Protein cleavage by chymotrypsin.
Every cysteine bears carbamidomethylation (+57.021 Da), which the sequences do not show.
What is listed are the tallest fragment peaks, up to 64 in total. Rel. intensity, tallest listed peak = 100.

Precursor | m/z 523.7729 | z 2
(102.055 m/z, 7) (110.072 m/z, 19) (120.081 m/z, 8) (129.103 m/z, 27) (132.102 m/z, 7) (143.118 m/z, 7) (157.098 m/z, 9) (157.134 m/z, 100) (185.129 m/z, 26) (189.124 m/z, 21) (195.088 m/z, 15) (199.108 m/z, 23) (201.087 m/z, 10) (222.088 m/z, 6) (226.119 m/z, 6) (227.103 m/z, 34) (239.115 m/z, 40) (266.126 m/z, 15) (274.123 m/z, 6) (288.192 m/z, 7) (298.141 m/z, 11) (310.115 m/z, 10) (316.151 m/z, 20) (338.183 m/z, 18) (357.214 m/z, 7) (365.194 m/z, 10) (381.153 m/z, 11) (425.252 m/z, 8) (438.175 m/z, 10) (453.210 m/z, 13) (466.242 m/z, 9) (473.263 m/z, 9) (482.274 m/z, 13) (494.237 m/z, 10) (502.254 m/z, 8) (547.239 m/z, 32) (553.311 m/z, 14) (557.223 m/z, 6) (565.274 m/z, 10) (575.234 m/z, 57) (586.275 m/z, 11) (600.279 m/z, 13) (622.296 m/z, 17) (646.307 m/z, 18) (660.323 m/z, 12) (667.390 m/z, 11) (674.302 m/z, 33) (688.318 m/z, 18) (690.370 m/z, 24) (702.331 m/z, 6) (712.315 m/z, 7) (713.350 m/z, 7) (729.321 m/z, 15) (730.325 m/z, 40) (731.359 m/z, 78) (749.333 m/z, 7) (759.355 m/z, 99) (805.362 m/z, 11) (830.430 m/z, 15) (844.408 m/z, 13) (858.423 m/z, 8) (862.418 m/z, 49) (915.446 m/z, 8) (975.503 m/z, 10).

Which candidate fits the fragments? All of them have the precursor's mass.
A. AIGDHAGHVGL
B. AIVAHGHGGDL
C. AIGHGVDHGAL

AIGDHAGHVGL, listed as A. Count the b and y ions that match: 16 for A, 5 for B and 6 for C.

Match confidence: firm
Annotation:
157.134	a2
759.355	b8
731.359	a8
862.418	y9
185.129	b2
690.370	y7
189.124	y2
110.072	Imm-H
622.296	b7
830.430	a9
266.126	internal HAG
553.311	y6
844.408	y9-H2O
482.274	y5
381.153	internal GDHA
310.115	internal GDH
565.274	b6
975.503	y10
494.237	b5
365.194	internal AGHV
466.242	a5
425.252	y4
858.423	b9
915.446	b10
132.102	y1
288.192	y3